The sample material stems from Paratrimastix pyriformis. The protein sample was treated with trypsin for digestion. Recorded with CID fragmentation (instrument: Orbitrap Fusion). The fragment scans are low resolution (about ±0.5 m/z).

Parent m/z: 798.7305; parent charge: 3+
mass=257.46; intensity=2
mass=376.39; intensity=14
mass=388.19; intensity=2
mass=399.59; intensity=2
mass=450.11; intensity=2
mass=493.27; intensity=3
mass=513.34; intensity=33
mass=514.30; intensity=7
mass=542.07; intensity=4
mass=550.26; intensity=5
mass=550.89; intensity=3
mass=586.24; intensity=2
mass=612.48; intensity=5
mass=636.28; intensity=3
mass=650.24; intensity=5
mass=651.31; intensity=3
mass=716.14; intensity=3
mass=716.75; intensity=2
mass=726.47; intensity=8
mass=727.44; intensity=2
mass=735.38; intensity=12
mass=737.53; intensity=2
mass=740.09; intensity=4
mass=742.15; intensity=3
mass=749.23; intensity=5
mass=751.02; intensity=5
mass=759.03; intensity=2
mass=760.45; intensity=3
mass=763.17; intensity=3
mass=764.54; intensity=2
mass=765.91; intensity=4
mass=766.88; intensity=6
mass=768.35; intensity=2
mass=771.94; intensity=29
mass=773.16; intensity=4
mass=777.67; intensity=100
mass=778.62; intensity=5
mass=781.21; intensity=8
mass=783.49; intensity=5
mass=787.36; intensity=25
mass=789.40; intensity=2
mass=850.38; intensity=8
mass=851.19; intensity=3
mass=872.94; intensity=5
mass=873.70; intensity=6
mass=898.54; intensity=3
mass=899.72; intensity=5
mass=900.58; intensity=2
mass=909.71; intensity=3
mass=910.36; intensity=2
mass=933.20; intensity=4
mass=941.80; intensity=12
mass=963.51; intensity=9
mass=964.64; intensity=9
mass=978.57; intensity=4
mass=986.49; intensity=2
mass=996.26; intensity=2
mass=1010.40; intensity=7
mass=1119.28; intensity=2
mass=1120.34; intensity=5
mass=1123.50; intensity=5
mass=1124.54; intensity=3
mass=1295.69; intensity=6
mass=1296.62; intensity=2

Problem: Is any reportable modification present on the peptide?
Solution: Yes, it has a TMT 6/10/11-plex tag on the N-terminus, oxidation on M3, carbamidomethylation on C8 and a TMT 6/10/11-plex tag on K18.

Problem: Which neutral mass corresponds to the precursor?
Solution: 2393.170 Da = 3 × (m/z − 1.00728).

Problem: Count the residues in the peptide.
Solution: Length: 18 residues.

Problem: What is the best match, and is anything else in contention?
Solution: (+229.16)-GTM(+15.99)DSLLC(+57.02)GDNSTANVHK(+229.16)
Reliability: 99%

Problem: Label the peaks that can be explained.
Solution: {"376.39": "y1", "388.19": "b2", "493.27": "y7++", "513.34": "y2", "514.30": "y2 isotope", "612.48": "y3", "636.28": "y10++", "650.24": "b4", "651.31": "b4 isotope", "726.47": "y4", "727.44": "y4 isotope", "850.38": "b6", "851.19": "b6 isotope", "872.94": "y14++", "898.54": "y6", "941.80": "b16++", "963.51": "b7", "1123.50": "b8", "1124.54": "b8 isotope", "1295.69": "b10", "1296.62": "b10 isotope"}

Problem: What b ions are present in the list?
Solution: b2, b4, b6, b7, b8, b10 and b16.

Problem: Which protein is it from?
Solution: Methyltransferase type 11 domain-containing protein (PAPYR_6439, A0ABQ8UF84), residues 114 to 131.

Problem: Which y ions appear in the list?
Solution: y1, y2, y3, y4, y6, y7, y10 and y14.